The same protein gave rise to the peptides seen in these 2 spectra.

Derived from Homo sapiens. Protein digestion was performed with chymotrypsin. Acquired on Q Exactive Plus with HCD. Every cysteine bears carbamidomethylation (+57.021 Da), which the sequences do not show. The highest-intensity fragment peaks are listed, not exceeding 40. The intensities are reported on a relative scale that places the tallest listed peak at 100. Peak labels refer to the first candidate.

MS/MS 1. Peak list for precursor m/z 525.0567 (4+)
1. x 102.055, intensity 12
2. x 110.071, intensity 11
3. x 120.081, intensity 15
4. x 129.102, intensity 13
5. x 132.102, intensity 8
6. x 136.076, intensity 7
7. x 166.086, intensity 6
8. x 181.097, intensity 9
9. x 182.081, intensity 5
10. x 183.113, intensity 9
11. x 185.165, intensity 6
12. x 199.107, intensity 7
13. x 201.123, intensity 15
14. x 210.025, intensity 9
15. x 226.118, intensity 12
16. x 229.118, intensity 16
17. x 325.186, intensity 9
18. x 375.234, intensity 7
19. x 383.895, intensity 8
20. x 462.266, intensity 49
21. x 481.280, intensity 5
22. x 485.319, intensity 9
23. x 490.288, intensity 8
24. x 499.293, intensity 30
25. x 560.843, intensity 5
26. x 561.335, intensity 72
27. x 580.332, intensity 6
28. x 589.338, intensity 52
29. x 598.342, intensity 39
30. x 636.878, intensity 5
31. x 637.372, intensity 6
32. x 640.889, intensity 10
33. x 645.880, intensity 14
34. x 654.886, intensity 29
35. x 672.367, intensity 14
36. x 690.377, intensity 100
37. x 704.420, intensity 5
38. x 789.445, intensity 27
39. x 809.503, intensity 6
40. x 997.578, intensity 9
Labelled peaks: 132.102 is y1 +L, 375.234 is y3 +RS, 462.266 is y4 +S, 561.335 is y5 +V, 690.377 is y6 +E, 789.445 is y7 +V, 485.319 is b4, 809.503 is b7 +PQV, 997.578 is b9 +ST, 499.293 is b9^2, 598.342 is b11^2 +PT, 654.886 is b12^2 +L, 704.420 is b13^2 +V, 201.123 is y2-H2O, 672.367 is y6-H2O, 490.288 is b9-H2O^2, 589.338 is b11-H2O^2, 645.880 is b12-H2O^2, 181.097 is int TP-H2O, 199.107 is int TP, 226.118 is int PQ, 229.118 is int VE, 325.186 is int VPQ, 102.055 is E immonium
Plausible peptides:
1. TRKVPQVSTPTLVEVSRSL: firm, 99%

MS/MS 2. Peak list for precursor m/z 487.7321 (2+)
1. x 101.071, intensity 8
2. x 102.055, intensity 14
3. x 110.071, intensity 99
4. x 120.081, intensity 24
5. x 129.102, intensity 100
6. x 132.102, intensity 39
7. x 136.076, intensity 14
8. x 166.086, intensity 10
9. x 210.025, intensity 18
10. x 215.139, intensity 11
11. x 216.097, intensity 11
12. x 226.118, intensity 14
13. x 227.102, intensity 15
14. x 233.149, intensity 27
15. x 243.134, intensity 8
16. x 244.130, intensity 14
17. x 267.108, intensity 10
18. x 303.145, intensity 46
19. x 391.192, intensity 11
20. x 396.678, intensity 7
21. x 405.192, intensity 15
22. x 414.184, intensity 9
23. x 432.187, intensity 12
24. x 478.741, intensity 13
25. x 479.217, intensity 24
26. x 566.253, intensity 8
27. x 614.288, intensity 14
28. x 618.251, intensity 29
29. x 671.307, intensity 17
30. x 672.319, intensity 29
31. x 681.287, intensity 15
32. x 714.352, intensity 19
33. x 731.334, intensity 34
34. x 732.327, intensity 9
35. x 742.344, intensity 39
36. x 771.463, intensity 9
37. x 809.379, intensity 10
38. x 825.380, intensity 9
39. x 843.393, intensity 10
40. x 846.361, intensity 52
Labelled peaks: 166.086 is y1 +F, 303.145 is y2 +H, 432.187 is y3 +E, 618.251 is y5 +GE, 731.334 is y6 +L, 846.361 is y7 +D, 244.130 is b2 +KD, 672.319 is b6, 809.379 is b7 +H, 405.192 is b7^2, 226.118 is b2-H2O, 227.102 is b2-NH3, 396.678 is b7-NH3^2, 479.217 is precursor-NH3^2, 267.108 is int EH, 102.055 is E immonium, 110.071 is H immonium, 120.081 is F immonium
Plausible peptides:
1. KDLGEEHF: firm, 99%

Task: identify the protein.
Albumin (ALB, P02769, Bos taurus).

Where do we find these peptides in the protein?
KDLGEEHF (36-43), TRKVPQVSTPTLVEVSRSL (435-453).

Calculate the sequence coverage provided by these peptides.
Residue count: 27 covered of 607 total (4%).